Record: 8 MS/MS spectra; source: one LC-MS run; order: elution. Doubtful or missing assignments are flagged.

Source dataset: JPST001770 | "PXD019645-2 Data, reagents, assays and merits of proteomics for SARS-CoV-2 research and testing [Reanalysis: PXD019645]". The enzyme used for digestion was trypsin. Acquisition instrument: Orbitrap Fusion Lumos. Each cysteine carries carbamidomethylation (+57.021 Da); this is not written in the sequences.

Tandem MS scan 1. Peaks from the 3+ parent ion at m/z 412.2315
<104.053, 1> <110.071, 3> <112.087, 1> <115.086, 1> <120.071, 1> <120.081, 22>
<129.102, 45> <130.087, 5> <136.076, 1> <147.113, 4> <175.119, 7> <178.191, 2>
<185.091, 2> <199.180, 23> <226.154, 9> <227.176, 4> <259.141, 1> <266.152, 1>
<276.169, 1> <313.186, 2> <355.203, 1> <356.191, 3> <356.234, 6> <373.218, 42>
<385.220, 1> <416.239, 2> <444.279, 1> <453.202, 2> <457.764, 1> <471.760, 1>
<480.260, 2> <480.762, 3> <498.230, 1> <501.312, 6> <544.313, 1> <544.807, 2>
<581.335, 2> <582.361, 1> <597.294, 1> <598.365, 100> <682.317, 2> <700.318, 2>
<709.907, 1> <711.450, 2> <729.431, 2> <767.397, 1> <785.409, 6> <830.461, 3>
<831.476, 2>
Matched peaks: none made
Proposed peptide: no reliable match
Precursor neutral mass: 1233.673 Da

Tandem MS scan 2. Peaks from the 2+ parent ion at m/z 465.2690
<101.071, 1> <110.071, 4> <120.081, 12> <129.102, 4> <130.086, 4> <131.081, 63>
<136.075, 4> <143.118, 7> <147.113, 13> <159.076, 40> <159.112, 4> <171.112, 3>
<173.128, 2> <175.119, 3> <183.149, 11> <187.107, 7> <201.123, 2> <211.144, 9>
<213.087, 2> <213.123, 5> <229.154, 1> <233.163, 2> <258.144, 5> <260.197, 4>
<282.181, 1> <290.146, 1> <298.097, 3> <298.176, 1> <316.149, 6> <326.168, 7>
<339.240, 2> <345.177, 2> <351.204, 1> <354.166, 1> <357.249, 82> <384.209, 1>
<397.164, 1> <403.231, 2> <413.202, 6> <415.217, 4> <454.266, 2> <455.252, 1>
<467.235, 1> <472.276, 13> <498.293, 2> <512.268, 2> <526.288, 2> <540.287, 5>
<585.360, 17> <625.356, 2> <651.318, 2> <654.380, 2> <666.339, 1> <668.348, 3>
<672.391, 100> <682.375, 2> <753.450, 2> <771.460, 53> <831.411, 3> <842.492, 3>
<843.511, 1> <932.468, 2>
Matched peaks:
* 147.113 = y1 +K
* 672.391 = y6
* 771.460 = y7 +V
* 842.492 = y8 +A
* 159.076 = b2 +SA
* 258.144 = b3 +V
* 654.380 = b7
* 129.102 = y1-H2O
* 130.086 = y1-NH3
* 345.177 = y3-H2O
* 753.450 = y7-H2O
* 131.081 = a2
* 143.118 = int. AV-CO
* 159.112 = int. VS-CO
* 171.112 = int. AV
* 183.149 = int. LP-CO
* 187.107 = int. VS
* 211.144 = int. LP
* 316.149 = int. VSE
* 413.202 = int. PVSE
Proposed peptide: SAVLPVSEK (75%)
Precursor neutral mass: 928.523 Da

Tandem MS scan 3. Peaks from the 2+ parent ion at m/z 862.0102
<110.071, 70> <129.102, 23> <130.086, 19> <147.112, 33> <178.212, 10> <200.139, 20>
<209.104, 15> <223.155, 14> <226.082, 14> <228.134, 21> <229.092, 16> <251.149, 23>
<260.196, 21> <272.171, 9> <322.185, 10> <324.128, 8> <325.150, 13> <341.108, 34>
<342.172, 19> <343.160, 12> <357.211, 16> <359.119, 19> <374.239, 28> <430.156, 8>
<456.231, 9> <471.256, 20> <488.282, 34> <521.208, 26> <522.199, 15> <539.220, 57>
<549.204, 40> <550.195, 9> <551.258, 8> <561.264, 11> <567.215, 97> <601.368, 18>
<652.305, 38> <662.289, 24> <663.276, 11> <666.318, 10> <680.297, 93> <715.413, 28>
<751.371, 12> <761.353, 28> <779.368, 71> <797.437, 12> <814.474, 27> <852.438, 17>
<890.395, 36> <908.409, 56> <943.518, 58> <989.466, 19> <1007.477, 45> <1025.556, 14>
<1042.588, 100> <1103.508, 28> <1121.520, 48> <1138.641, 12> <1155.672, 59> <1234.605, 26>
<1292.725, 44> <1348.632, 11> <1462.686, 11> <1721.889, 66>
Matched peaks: none made
Proposed peptide: unknown
Precursor neutral mass: 1722.006 Da

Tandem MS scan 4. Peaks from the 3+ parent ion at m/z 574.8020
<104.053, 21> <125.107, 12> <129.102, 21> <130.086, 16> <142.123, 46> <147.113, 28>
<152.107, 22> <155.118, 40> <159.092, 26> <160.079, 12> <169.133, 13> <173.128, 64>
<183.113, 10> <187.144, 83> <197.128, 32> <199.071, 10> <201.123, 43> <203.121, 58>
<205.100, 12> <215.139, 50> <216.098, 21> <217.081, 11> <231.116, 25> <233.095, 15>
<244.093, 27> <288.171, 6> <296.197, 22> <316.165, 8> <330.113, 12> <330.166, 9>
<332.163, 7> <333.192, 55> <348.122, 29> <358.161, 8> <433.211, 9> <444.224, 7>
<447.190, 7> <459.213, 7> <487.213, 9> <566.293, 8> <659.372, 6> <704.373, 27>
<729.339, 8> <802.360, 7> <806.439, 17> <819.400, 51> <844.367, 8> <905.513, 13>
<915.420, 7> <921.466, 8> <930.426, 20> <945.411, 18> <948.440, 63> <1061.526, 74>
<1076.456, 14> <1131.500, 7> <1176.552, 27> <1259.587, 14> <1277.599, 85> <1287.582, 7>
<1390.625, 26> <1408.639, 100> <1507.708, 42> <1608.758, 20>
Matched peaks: none made
Proposed peptide: not identified
Precursor neutral mass: 1721.384 Da

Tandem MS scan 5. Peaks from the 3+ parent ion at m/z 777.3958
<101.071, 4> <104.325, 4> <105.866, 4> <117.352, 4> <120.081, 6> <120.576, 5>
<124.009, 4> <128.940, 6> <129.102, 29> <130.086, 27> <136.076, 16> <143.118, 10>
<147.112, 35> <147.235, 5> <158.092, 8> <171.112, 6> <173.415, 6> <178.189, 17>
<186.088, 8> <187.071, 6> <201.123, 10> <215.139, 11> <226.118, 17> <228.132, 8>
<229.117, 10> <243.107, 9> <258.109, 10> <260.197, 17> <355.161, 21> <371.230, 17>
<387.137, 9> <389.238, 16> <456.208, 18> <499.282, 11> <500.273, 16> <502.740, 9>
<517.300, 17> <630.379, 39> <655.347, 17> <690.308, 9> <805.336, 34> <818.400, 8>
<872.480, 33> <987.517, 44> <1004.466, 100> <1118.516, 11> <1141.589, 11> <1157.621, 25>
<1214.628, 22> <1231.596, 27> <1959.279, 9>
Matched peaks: none made
Proposed peptide: none found
Precursor neutral mass: 2329.166 Da

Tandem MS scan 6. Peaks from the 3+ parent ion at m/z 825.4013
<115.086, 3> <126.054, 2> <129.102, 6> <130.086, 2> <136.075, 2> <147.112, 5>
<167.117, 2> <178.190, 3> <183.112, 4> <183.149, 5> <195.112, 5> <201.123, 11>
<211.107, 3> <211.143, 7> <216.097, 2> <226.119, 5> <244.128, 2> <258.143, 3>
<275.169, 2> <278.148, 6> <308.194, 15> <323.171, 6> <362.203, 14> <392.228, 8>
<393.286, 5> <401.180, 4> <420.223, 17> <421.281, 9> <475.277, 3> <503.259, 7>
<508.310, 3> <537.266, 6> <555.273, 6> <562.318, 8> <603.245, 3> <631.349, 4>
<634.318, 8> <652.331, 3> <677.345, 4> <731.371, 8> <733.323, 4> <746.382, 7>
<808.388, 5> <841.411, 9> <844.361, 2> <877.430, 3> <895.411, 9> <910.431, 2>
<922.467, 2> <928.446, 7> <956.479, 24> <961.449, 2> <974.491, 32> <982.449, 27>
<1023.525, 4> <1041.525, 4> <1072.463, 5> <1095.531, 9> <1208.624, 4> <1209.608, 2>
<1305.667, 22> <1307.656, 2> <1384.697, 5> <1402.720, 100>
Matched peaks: none made
Proposed peptide: no confident match
Precursor neutral mass: 2473.182 Da

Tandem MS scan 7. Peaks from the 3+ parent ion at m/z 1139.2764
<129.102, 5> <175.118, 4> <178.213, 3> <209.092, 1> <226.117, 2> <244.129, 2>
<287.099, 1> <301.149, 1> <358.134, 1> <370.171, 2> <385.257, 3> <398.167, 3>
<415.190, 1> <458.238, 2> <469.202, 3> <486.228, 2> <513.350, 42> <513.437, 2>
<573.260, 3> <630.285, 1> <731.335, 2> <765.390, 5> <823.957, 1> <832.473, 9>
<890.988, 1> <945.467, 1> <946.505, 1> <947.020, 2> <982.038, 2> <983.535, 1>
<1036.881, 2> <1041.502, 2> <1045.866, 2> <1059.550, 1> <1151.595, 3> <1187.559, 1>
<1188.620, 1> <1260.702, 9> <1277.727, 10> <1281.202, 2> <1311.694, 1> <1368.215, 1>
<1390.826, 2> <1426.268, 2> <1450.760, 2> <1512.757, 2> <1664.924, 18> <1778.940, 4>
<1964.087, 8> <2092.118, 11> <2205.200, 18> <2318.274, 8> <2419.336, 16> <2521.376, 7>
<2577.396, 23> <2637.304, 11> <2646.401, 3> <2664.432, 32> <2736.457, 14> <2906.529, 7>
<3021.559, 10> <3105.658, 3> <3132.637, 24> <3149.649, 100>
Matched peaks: none made
Proposed peptide: no confident match
Precursor neutral mass: 3414.807 Da

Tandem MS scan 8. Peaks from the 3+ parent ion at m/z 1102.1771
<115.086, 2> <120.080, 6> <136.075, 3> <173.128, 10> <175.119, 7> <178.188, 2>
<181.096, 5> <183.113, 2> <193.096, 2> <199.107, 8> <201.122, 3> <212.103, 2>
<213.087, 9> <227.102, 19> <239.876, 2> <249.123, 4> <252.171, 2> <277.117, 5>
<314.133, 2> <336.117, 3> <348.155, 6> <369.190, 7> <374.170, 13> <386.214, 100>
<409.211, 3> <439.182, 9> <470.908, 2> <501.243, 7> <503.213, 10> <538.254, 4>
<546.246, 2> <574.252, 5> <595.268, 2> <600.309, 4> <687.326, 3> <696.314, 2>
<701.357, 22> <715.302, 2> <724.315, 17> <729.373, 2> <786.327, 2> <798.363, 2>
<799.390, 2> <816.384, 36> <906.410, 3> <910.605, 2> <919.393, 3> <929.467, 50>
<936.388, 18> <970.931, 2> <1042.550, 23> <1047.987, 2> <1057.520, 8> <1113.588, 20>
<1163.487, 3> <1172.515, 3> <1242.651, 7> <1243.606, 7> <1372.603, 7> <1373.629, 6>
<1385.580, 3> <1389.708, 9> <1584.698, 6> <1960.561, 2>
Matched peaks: none made
Proposed peptide: unknown
Precursor neutral mass: 3303.509 Da